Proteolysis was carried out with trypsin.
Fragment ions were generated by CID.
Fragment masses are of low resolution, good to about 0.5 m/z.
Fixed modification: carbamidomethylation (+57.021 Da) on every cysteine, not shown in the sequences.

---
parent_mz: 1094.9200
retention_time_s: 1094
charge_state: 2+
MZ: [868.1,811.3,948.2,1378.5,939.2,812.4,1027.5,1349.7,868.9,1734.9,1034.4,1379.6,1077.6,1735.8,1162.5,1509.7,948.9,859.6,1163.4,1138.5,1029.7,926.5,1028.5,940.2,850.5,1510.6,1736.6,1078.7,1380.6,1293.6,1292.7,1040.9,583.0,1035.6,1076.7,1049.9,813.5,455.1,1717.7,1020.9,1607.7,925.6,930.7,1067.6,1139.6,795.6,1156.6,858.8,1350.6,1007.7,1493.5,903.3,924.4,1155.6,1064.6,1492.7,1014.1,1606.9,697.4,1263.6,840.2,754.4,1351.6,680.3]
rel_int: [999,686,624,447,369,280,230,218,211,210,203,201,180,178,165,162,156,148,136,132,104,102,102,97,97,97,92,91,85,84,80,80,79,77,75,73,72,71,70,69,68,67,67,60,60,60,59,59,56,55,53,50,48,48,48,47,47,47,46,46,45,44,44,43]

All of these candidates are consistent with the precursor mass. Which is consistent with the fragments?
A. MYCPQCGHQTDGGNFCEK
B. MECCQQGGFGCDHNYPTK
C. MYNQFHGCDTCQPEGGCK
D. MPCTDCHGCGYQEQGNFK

A, MYCPQCGHQTDGGNFCEK. Matches among the b and y ions: 23 for A, 3 for B, 2 for C and 3 for D.

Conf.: 0.99
Fragment assignments: y15++ at 868.1 | y7 at 811.3 | y16++ at 948.2 | b11 at 1378.5 | y16-H2O++ at 939.2 | y9 at 1027.5 | y12 at 1349.7 | y15 at 1734.9 | b8 at 1034.4 | b11 13C at 1379.6 | y15 13C at 1735.8 | b9 at 1162.5 | y13 at 1509.7 | b9 13C at 1163.4 | y10-NH3 at 1138.5 | y17++ at 1029.7 | y8 at 926.5 | y9 13C at 1028.5 | y13 13C at 1510.6 | y11 at 1292.7 | b8 13C at 1035.6 | b3 at 455.1 | y15-NH3 at 1717.7 | y10-NH3 13C at 1139.6 | y10 at 1155.6 | b14 at 1606.9 | y5 at 697.4 | b10 at 1263.6 | b6 at 840.2 | y6 at 754.4